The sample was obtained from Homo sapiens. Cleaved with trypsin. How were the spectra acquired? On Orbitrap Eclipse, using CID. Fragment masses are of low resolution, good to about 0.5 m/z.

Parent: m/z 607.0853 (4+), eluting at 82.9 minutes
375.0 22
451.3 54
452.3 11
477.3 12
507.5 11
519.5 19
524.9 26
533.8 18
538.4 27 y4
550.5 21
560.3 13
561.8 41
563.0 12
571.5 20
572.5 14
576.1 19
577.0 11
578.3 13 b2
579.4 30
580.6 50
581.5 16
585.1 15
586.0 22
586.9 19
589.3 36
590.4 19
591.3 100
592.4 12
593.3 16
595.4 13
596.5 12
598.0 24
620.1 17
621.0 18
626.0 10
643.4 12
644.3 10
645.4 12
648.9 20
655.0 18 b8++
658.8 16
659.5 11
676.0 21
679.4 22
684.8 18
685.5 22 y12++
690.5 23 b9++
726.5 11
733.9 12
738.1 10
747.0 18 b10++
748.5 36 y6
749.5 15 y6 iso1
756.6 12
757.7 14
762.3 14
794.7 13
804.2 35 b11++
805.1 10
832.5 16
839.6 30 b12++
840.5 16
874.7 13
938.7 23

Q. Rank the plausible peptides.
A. {"[TMTpro]-IC[Carbamidomethyl]FLM[Oxidation]AHDALNAPLHILR": "95%"}